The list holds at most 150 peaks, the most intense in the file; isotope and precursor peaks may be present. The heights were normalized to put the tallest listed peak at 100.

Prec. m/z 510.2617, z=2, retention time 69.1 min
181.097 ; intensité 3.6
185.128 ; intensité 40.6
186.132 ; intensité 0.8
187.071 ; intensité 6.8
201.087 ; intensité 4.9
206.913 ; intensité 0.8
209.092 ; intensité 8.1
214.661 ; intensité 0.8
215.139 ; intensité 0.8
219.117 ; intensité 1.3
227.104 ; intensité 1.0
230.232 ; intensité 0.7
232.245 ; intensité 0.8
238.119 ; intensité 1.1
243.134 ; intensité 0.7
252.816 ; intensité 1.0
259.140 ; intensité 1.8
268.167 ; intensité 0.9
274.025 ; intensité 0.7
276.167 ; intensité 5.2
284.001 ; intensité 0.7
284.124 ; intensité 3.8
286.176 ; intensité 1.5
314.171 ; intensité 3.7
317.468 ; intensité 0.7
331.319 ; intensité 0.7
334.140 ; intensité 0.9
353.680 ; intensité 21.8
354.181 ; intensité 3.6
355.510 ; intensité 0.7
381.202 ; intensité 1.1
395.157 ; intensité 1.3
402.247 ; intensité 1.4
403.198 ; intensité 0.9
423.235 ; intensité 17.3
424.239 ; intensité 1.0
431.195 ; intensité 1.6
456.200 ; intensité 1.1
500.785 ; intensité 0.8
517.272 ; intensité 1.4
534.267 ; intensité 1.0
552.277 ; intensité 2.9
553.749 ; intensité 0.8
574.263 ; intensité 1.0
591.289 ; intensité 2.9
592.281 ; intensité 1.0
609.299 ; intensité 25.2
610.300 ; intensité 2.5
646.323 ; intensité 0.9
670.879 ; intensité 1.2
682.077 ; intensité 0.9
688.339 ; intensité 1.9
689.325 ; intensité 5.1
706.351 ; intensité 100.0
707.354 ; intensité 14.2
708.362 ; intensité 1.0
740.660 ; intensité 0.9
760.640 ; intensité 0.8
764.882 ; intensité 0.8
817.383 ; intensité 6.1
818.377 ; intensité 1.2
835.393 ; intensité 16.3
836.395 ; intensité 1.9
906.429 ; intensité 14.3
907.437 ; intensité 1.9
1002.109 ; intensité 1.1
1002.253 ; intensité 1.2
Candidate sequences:
- LAEPGEFTR	confident
Mods: none; Chemical formula: C45H70N12O15; Explained intensity: 90%; Cleavages seen: 7 of 8; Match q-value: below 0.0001; Source protein: tRNA modification GTPase MnmE (mnmE, Q8KAS1); Location: 119-127; Taxon: Chlorobaculum tepidum; Residues whose order the peaks leave open: T8-R9
Peak assignments:
b_2	185.128
b_2 iso1	186.132
internal GE	187.071
internal AE	201.087
internal EP-H2O	209.092
internal EP	227.104
y_2-NH3	259.140
y_2	276.167
internal EPG	284.124
a_3	286.176
b_3	314.171
internal GEF	334.140
y_6^2+	353.680
y_6^2+ iso1	354.181
y_3	423.235
y_3 iso1	424.239
internal PGEF	431.195
y_4-H2O	534.267
y_4	552.277
y_5-H2O	591.289
y_5	609.299
y_5 iso1	610.300
y_6-H2O	688.339
y_6-NH3	689.325
y_6	706.351
y_6 iso1	707.354
y_6 iso2	708.362
y_7-H2O	817.383
y_7	835.393
y_7 iso1	836.395
y_8	906.429
y_8 iso1	907.437

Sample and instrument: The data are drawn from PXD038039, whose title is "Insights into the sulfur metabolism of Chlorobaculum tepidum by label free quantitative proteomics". organism=Chlorobaculum tepidum TLS. Sample conditions: material: whole cell lysate; time: 40 hours post incubation. Proteolysis was carried out with trypsin. Fragmentation | HCD.